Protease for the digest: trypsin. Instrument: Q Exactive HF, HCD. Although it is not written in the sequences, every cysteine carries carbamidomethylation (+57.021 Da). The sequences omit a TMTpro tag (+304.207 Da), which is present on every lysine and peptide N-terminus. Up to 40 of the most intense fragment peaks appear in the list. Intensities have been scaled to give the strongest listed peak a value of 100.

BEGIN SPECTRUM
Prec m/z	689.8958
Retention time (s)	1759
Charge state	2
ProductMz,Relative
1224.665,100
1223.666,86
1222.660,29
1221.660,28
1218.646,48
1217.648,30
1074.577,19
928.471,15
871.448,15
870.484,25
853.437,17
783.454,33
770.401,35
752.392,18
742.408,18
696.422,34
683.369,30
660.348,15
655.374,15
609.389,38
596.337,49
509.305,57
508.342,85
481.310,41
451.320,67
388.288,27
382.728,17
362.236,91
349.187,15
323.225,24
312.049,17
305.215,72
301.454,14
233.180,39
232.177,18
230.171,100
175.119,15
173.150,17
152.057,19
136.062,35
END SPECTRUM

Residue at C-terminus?
It is lysine (K).

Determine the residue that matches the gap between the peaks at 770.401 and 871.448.
Observed 101.047, residue mass 101.048, matched to threonine (T).

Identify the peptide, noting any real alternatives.
GFSSSTGK (0.99)

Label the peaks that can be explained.
305.215: tag ion, 362.236: b1, 451.320: y1, 481.310: a2, 508.342: y2, 509.305: b2, 596.337: b3, 609.389: y3, 655.374: a4, 683.369: b4, 696.422: y4, 742.408: a5, 752.392: b5-H2O, 770.401: b5, 783.454: y5, 853.437: b6-H2O, 870.484: y6, 871.448: b6, 928.471: b7

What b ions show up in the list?
b1, b2, b3, b4, b5, b6 and b7.

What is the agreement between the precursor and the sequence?
Expected m/z 689.8947; deviation +1.5 ppm.

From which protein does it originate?
Adhesion G protein-coupled receptor E1 (Adgre1, Q61549), residues 112 to 119.

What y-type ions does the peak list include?
y1, y2, y3, y4, y5 and y6.